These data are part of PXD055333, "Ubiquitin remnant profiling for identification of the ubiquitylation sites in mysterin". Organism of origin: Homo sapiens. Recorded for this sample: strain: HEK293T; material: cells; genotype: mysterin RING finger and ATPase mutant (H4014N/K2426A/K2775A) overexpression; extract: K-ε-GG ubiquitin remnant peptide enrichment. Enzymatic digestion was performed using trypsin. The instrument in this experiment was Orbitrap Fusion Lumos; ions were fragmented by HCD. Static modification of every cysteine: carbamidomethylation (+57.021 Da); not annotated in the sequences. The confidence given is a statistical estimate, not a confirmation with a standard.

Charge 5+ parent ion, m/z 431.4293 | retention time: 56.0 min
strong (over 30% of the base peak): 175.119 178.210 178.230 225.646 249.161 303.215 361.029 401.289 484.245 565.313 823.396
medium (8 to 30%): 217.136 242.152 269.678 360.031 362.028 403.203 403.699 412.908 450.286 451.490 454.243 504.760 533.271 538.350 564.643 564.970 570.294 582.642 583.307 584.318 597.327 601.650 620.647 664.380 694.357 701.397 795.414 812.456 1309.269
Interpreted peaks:
175.12 y1
303.22 y2
450.29 y3
225.65 y3++
565.31 y4
694.36 y5
823.40 y6
533.27 y7++
217.14 y3-NH3++
403.20 y6-H2O++
249.16 a2
Leading candidate: YLQSVRPLMK[+114.0429]EEDFKR, 90%
Mods: a diglycine remnant of ubiquitin on K10; Calculated mass: 2152.1099 Da; Error: +0.1 ppm; Share of listed intensity explained: 37%; Backbone bonds with an ion: 7 of 15; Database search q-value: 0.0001; Species: Homo sapiens; Observed mass: 2152.110 Da